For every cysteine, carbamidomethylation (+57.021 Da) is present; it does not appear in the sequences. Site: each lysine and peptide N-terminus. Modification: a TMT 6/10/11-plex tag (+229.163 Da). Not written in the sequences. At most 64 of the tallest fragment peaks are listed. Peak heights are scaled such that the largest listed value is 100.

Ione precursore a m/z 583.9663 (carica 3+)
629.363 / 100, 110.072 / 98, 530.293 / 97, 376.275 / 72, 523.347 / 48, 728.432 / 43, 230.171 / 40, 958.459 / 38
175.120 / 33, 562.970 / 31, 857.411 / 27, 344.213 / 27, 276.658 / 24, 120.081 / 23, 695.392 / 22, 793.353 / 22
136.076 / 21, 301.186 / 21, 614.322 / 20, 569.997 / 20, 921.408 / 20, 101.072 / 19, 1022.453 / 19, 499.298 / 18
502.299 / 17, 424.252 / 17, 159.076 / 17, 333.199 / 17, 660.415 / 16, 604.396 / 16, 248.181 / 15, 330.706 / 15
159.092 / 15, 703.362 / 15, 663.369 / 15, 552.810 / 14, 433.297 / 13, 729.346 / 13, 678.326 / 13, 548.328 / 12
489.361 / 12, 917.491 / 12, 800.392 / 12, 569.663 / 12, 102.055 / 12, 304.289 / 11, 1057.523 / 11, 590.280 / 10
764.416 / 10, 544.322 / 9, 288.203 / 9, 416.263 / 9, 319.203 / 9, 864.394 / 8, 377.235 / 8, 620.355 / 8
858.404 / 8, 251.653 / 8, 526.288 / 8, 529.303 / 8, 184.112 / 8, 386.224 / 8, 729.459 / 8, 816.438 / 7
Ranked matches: {"NWVVTGADDM[+15.9949]QIR": 0.99}
Chemical formula: C72[13C]4H121N20[15N]O24S
Calculated mass: 1748.8719 Da
Mass error: +3.0 ppm
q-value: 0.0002
Precursor neutral mass: 1748.877 Da
Order not shown by the fragments: D9-M10
Ion assignments: 101.072 immonium Q, 159.092 immonium W, 175.120 y(1), 230.171 tag ion, 288.203 y(2), 344.213 b(1), 416.263 y(3), 499.298 y(4)-CH4SO, 502.299 a(2), 530.293 b(2), 629.363 b(3), 678.326 y(5), 728.432 b(4), 793.353 y(6), 800.392 y(7)-CH4SO, 857.411 y(8)-CH4SO, 864.394 y(7), 921.408 y(8), 958.459 y(9)-CH4SO, 1022.453 y(9), 1057.523 y(10)-CH4SO

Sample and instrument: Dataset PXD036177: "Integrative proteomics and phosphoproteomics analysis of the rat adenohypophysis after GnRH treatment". The biological source of the sample is Rattus norvegicus. Conditions of this sample: material: adenohypophysis; multiplexed conditions: negative control and GnRH (gonadorelin) treated. The sample was digested using trypsin. Mass spectrometer Q Exactive HF, fragmentation HCD.